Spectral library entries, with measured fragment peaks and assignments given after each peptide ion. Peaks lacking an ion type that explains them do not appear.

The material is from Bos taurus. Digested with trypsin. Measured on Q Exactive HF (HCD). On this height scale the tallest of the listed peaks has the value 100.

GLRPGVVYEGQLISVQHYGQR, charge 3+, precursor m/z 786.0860
```text
110.071 [28] H immonium
136.076 [29] Y immonium
175.118 [36] y_1
360.196 [13] y_3
412.255 [23] internal GQLI
486.265 [12] b_9^2+
487.746 [16] y_8^2+
523.269 [36] y_4
570.293 [58] b_11-NH3^2+
580.355 [17] b_6
635.352 [13] b_12^2+
660.320 [44] y_5
679.430 [38] b_7
771.350 [13] y_6-NH3
788.374 [36] y_6
842.487 [27] b_8
887.452 [25] y_7
971.526 [20] b_9
974.479 [100] y_8
1028.549 [17] b_10
1069.537 [23] y_9-H2O
1087.556 [58] y_9
1138.594 [12] b_11-H2O
1139.571 [11] b_11-NH3
1156.611 [51] b_11
1200.645 [15] y_10
1269.691 [30] b_12
```
Assignment confidence: 0.99

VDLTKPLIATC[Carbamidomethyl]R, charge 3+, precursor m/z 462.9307
```text
175.119 [28] y_1
187.108 [14] a_2
215.102 [11] b_2
310.174 [6] b_3-H2O
415.730 [8] y_7^2+
436.198 [9] y_3
507.232 [29] y_4
620.314 [15] y_5
644.360 [9] y_11^2+
733.400 [8] y_6
813.420 [15] y_7-NH3
830.453 [100] y_7
958.556 [6] y_8
```
Assignment confidence: 0.99

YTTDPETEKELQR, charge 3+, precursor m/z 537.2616
```text
136.076 [90] Y immonium
175.119 [28] y_1
237.123 [33] a_2
265.117 [13] b_2
416.263 [8] y_3
545.303 [14] y_4
556.793 [8] y_9-NH3^2+
565.294 [100] y_9^2+
622.811 [8] y_10^2+
673.343 [10] y_11^2+
673.394 [10] y_5
903.488 [27] y_7
1032.534 [10] y_8
1129.576 [22] y_9
```
Assignment confidence: 0.99